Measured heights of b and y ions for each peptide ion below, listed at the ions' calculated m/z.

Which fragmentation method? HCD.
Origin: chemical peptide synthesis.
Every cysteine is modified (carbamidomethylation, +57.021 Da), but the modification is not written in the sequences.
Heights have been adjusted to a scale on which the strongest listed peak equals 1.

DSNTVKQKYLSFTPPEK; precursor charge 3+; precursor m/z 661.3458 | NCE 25
147.113: 0.237 y1, 187.108: 0.039 y3++, 203.066: 0.087 b2, 276.155: 0.033 y2, 317.109: 0.038 b3, 373.208: 0.088 y3, 418.157: 0.199 b4, 451.241: 0.041 b8++, 459.750: 0.025 y8++, 470.261: 0.596 y4
517.225: 0.084 b5, 532.772: 0.446 b9++, 541.282: 0.058 y9++, 571.309: 0.291 y5, 589.314: 0.369 b10++, 605.329: 0.077 y10++, 632.830: 0.082 b11++, 669.359: 0.047 y11++, 706.364: 0.085 b12++, 718.377: 0.235 y6
733.406: 0.295 y12++, 756.888: 0.066 b13++, 773.379: 0.078 b7, 782.940: 0.171 y13++, 805.409: 1.000 y7, 805.415: 1.000 b14++, 833.464: 0.189 y14++, 890.486: 0.131 y15++, 901.474: 0.160 b8, 918.493: 0.580 y8
1081.556: 0.140 y9

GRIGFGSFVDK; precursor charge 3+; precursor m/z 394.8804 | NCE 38
147.113: 0.633 y1, 214.130: 0.466 b2, 254.642: 0.028 y4++, 262.140: 1.000 y2, 327.214: 0.106 b3, 361.208: 0.466 y3, 384.235: 0.521 b4, 508.277: 0.187 y4, 531.304: 0.150 b5, 588.325: 0.299 b6
595.309: 0.068 y5, 652.330: 0.095 y6, 675.357: 0.071 b7

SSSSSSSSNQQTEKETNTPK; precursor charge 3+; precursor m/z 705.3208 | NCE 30
147.113: 0.015 y1, 175.071: 0.625 b2, 244.166: 0.340 y2, 262.103: 0.079 b3, 345.213: 0.076 y3, 349.135: 0.059 b4, 409.224: 0.035 y7++, 436.167: 0.029 b5, 459.256: 0.024 y4, 523.199: 0.016 b6
524.269: 0.032 y9++, 560.304: 0.070 y5, 588.299: 0.023 y10++, 652.328: 0.057 y11++, 689.346: 0.075 y6, 709.350: 0.117 y12++, 752.866: 0.357 y13++, 796.382: 0.643 y14++, 817.441: 0.069 y7, 839.898: 1.000 y15++
883.414: 0.988 y16++, 926.930: 0.742 y17++, 946.484: 0.054 y8, 970.446: 0.740 y18++, 1013.962: 0.045 y19++, 1047.532: 0.077 y9, 1175.590: 0.053 y10

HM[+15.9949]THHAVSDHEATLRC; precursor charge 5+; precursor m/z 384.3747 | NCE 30
179.048: 0.436 y1, 330.637: 0.299 b5++, 335.150: 1.000 y2, 366.156: 0.266 b6++, 390.502: 0.109 b10+++, 433.516: 0.229 b11+++, 443.714: 0.102 y7++, 448.234: 0.706 y3, 457.195: 0.098 b12+++, 459.206: 0.094 b8++
516.719: 0.465 b9++, 523.208: 0.193 b4, 544.743: 0.085 y9++, 549.281: 0.213 y4, 585.249: 0.076 b10++, 620.318: 0.124 y5, 749.361: 0.069 y6

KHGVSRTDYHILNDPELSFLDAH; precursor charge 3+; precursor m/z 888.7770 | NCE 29
156.077: 1.000 y1, 227.114: 0.156 y2, 266.161: 0.061 b2, 342.141: 0.094 y3, 455.225: 0.049 y4, 591.294: 0.391 b10++, 602.293: 0.065 y5, 647.836: 0.298 b11++, 689.325: 0.078 y6, 704.378: 0.205 b12++
761.400: 0.117 b13++, 802.409: 0.113 y7, 810.904: 0.091 y14++, 818.913: 0.446 b14++, 881.459: 0.150 b8, 892.436: 0.055 y15++, 988.503: 0.055 b17++, 1028.505: 0.320 y9, 1181.581: 0.068 b10, 1200.085: 0.070 y21++
1255.127: 0.074 b22++

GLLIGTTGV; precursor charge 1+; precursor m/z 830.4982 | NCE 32
118.086: 0.009 y1, 171.113: 0.180 b2, 175.108: 0.056 y2, 276.155: 0.183 y3, 284.197: 1.000 b3, 377.203: 0.057 y4, 397.281: 0.054 b4, 434.225: 0.073 y5, 454.302: 0.053 b5, 547.309: 0.163 y6
555.350: 0.040 b6, 656.398: 0.018 b7, 660.393: 0.038 y7, 713.419: 0.010 b8

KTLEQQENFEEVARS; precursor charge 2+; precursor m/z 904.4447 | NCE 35
230.150: 0.416 b2, 262.151: 0.299 y2, 333.188: 0.686 y3, 343.234: 0.255 b3, 432.257: 0.816 y4, 472.277: 0.275 b4, 559.777: 0.028 b9++, 561.299: 0.805 y5, 600.335: 0.149 b5, 624.299: 0.023 b10++
668.810: 0.020 y11++, 688.820: 0.027 b11++, 690.342: 0.587 y6, 728.394: 0.103 b6, 837.410: 0.573 y7, 840.397: 0.071 y14++, 851.923: 0.138 b14++, 857.436: 0.094 b7, 951.453: 0.918 y8, 971.479: 0.078 b8
1080.496: 1.000 y9, 1118.548: 0.030 b9, 1208.554: 0.868 y10, 1247.590: 0.050 b10, 1336.613: 0.648 y11, 1376.633: 0.040 b11, 1465.655: 0.358 y12, 1578.740: 0.095 y13

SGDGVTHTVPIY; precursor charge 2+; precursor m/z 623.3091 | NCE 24
145.061: 0.026 b2, 182.081: 0.667 y1, 260.088: 0.037 b3, 295.165: 0.075 y2, 317.109: 0.021 b4, 378.170: 0.005 b8++, 392.218: 1.000 y3, 416.178: 0.032 b5, 427.704: 0.101 b9++, 476.230: 0.857 b10++
491.286: 0.010 y4, 517.225: 0.005 b6, 532.772: 0.148 b11++, 579.793: 0.001 y11++, 654.284: 0.018 b7, 729.393: 0.005 y6, 755.332: 0.052 b8, 830.441: 0.033 y7, 854.400: 0.582 b9, 929.509: 0.004 y8
951.453: 0.022 b10, 986.531: 0.013 y9, 1064.537: 0.279 b11, 1101.557: 0.008 y10, 1158.579: 0.001 y11